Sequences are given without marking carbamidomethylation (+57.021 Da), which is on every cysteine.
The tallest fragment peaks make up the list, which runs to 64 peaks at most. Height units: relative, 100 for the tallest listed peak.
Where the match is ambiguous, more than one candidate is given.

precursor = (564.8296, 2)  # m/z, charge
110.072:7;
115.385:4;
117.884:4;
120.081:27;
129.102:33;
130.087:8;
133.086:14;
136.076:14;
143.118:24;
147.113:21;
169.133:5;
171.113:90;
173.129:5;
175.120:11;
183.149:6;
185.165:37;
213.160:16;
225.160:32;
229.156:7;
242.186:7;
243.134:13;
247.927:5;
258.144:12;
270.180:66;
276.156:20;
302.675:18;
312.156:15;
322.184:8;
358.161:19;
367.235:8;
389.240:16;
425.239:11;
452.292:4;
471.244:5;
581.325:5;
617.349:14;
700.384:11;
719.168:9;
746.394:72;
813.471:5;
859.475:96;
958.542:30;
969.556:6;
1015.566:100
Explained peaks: 129.102 (y1-H2O+) | 130.087 (y1-NH3+) | 143.118 (a2+) | 147.113 (y1+) | 171.113 (b2+) | 185.165 (internal-VI-CO) | 213.160 (internal-VI) | 242.186 (a3+) | 243.134 (internal-IE) | 258.144 (y2-H2O+) | 270.180 (b3+) | 276.156 (y2+) | 358.161 (internal-IES[Formyl]) | 389.240 (y3+) | 471.244 (internal-IES[Formyl]L) | 617.349 (y5+) | 746.394 (y6+) | 859.475 (y7+) | 958.542 (y8+) | 1015.566 (y9+)
Sequences that fit: {"IGVIES[Formyl]LLEK": "85%", "none of these": "15%"}
Mods: formylation on S6 | Calculated mass: 1127.6438 Da | Bonds covered: 8 of 9 | Protein: Phosphoglycerate kinase (LOC100831948, I1HI25) | Location: 280-289 | Protein's organism: Brachypodium distachyon | Precursor neutral mass: 1127.645 Da | Order not fixed by the main ion series: S6-L7

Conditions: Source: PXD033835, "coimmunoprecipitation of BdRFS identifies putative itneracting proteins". Species of origin: Brachypodium distachyon. Recorded for this sample: material: leaf; health: healthy; extract: co-immunoprecipitation eluate, in-gel trypsin digest. Digestion protease: trypsin. Recorded on Q Exactive HF. Charge deconvolution was applied to those fragments whose charge was readable.